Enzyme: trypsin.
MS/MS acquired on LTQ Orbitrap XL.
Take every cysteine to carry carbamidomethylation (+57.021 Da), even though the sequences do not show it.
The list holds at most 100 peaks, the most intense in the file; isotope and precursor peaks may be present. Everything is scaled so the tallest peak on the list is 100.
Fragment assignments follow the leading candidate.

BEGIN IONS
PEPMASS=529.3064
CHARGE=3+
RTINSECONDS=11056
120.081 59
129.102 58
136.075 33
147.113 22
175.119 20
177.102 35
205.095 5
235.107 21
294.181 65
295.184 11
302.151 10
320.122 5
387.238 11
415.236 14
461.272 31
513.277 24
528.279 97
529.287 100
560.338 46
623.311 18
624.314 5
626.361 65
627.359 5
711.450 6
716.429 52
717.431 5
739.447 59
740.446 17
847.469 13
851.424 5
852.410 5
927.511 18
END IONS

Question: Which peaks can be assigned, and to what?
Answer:
b6: 626.361
b7: 739.447
y1-H2O: 129.102
y8: 716.429
y6: 560.338
y5: 461.272
b5: 513.277
y1: 147.113
b9: 927.511
b7+i: 740.446
y9-H2O^2: 415.236
y9: 847.469
int. LMG: 302.151
a7: 711.450
b6+i: 627.359
y8+i: 717.431

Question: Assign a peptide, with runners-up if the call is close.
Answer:
  IRGGEILMGVVGSIGK (0.99)

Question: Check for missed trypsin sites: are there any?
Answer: The missed-cleavage count is 1, with no cut after R2.

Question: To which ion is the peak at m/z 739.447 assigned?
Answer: The ion at m/z 739.447 is b7, corresponding to the first 7 residues (IRGGEIL), charge 1+.

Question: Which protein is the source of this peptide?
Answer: Type I restriction-modification system, S subunit (hsdS, Q88DS7), residues 152 to 167.